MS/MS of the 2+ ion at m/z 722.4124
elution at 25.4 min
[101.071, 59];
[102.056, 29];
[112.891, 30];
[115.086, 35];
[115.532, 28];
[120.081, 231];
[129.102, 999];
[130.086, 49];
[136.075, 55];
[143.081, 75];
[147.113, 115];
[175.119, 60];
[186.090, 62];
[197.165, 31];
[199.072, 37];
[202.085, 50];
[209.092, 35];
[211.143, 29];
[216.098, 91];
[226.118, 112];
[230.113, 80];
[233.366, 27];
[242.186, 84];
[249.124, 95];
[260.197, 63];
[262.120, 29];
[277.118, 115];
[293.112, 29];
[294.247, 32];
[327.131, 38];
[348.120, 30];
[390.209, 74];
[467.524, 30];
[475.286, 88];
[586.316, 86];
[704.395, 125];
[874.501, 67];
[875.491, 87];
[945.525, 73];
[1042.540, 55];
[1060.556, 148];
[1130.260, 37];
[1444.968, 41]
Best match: AALKDAGLTQSQLK 65%; alternatively AALKDAGITQSQLK 35%
I/L variants: identical fragment masses.
Observed mass: 1442.810 Da
Peak labels, taking the likeliest candidate:
| m/z | ion |
|---|---|
| 101.07 | Q immonium |
| 115.09 | a2 |
| 129.10 | y1-H2O |
| 130.09 | y1-NH3 |
| 143.08 | b2 |
| 147.11 | y1 |
| 242.19 | y2-H2O |
| 260.20 | y2 |
| 475.29 | y4 |
| 586.32 | y5-NH3 |
| 704.40 | y6 |
| 874.50 | y8 |
| 945.53 | y9 |
| 1042.54 | y10-H2O |
| 1060.56 | y10 |

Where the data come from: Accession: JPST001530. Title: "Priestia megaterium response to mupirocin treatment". Derived from Priestia megaterium NBRC 15308 = ATCC 14581. Conditions of this sample: strain: NBRC 15308 (ATCC 14581). The digest was prepared with trypsin. Analysis was carried out on Q Exactive.